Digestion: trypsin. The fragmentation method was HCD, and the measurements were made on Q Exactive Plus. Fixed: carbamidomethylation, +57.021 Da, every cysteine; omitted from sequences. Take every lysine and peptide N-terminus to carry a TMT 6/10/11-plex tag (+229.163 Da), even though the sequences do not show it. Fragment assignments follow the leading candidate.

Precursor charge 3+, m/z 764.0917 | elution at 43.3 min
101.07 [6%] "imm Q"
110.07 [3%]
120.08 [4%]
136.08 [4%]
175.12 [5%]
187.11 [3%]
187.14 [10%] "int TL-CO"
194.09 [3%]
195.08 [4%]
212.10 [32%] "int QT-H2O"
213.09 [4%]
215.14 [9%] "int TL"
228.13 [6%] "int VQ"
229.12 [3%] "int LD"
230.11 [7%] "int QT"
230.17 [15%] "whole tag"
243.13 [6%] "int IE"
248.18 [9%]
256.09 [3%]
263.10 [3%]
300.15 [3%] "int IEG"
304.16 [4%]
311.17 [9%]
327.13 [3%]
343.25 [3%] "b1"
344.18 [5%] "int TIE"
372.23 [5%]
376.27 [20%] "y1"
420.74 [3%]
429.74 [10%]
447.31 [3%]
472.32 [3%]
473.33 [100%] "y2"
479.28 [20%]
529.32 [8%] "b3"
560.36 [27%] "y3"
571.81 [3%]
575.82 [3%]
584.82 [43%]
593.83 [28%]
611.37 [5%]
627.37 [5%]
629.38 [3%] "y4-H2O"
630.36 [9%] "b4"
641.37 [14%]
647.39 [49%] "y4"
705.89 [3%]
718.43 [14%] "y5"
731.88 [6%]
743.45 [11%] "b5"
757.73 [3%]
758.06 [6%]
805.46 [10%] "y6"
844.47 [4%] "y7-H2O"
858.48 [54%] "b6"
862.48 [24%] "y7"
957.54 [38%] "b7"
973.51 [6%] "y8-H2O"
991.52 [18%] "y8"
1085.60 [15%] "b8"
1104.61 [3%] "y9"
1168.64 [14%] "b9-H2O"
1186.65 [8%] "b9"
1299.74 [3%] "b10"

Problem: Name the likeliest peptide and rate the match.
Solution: LADTLDVQTIEGSASSPK (prob. 0.99)

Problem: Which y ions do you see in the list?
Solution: y1, y2, y3, y4, y5, y6, y7, y8 and y9.

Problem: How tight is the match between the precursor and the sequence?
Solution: Taking 764.0896 as the calculated m/z, the error equals +2.8 ppm.

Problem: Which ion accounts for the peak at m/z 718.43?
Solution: m/z 718.43 is labelled y5, which refers to the last 5 residues (ASSPK), charge 1+.